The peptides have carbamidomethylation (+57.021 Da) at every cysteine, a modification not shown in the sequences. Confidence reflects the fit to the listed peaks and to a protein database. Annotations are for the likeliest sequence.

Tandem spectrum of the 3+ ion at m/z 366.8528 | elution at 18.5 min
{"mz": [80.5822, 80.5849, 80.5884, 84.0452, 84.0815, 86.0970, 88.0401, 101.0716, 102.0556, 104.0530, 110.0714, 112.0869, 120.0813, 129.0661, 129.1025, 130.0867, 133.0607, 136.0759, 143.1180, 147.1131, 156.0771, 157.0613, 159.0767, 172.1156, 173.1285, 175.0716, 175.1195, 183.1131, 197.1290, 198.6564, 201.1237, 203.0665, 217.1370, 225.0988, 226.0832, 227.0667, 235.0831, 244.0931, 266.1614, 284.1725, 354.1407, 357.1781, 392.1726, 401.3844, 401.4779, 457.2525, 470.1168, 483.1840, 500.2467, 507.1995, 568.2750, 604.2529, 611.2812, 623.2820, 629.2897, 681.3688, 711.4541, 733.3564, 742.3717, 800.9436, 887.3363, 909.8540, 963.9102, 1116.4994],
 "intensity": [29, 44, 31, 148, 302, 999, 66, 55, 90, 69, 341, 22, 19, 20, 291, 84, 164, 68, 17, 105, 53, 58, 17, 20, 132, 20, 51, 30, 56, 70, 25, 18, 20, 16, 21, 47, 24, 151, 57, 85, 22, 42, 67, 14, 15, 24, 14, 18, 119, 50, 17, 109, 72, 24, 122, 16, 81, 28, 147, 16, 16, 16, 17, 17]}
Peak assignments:
| m/z | ion |
|---|---|
| 147.11 | y1 |
| 284.17 | y2 |
| 500.25 | y4 |
| 629.29 | y5 |
| 742.37 | y6 |
| 357.18 | b3 |
| 129.10 | y1-H2O |
| 130.09 | y1-NH3 |
| 266.16 | y2-H2O |
| 611.28 | y5-H2O |
| 201.12 | a2 |
| 244.09 | DQ internal |
| 354.14 | SEH internal |
| 483.18 | ESEH internal |
| 84.05 | imm. E-H2O |
| 84.08 | imm. K-NH3 |
| 86.10 | imm. L/I |
| 88.04 | imm. D |
| 101.07 | imm. Q |
| 102.06 | imm. E |
| 110.07 | imm. H |
Likeliest peptide: IDQLESEHK [near certain, 99%]
PTMs: none
Calculated mass: 1097.5353 Da
Mass error: +1.2 ppm
Matched intensity: 67%
Bond coverage: 5 of 8
From protein: Trichohyalin (A0A5K4FGZ9)
Protein positions: 793-801

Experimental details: The origin of the sample is Schistosoma mansoni. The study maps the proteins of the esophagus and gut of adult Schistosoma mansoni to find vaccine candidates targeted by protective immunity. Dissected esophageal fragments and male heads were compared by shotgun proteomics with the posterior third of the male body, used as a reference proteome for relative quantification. Sample conditions: material: esophageal fragment; time: adult, 45 days after mouse infection. Digest: trypsin.